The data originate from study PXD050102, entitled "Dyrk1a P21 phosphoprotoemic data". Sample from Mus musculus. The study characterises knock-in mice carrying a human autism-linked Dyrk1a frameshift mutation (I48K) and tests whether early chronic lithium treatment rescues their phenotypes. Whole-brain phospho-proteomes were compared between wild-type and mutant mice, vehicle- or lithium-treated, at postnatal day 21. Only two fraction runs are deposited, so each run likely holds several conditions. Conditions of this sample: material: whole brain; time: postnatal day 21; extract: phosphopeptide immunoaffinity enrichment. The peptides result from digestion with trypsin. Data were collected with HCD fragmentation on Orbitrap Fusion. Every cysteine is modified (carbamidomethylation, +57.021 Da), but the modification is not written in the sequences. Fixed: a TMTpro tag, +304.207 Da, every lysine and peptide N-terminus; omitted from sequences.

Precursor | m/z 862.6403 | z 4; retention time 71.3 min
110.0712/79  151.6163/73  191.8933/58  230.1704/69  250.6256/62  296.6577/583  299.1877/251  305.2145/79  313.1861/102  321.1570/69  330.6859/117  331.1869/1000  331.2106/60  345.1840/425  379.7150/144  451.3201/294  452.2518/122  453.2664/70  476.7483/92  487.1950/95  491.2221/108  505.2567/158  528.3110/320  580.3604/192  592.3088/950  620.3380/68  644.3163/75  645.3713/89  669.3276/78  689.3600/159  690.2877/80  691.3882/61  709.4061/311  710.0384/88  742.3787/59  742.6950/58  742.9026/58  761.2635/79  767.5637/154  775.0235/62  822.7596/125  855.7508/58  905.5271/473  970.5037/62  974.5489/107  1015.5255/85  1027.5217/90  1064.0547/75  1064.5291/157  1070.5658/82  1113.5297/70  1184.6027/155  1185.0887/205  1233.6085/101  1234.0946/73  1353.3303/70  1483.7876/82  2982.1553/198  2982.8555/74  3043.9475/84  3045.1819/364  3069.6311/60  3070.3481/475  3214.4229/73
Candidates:
#1 M[+15.9949]AS[+79.9663]PPPSGPPSAAHT[+79.9663]PFHQS[+79.9663]PVEEK, probability 0.85
#2 M[+15.9949]AS[+79.9663]PPPSGPPS[+79.9663]AAHTPFHQS[+79.9663]PVEEK, probability 0.15
Same sequence; the site is what is uncertain.
Modified residues: oxidation on M1, phosphorylation on S3, phosphorylation on T15 and phosphorylation on S20 | Elemental formula: C130[13C]14H224N33[15N]4O52P3S | Calculated mass: 3446.5306 Da | Matched intensity: 35%
Fragment annotation for the leading candidate: 110.0712 (imm. H); 305.2145 (whole tag); 451.3201 (y1); 452.2518 (b1); 453.2664 (y5^2+); 580.3604 (y2); 592.3088 (b3-H3PO4); 620.3380 (y8-H3PO4^2+); 669.3276 (y8^2+); 689.3600 (b4-H3PO4); 690.2877 (b3); 691.3882 (y3-H2O); 709.4061 (y3); 775.0235 (y17^3+); 905.5271 (y5); 970.5037 (b7-H3PO4); 974.5489 (y6-H3PO4); 1027.5217 (b8-H3PO4); 1064.5291 (y16-H3PO4^2+); 1233.6085 (y20-H3PO4^2+); 1483.7876 (y10-H3PO4)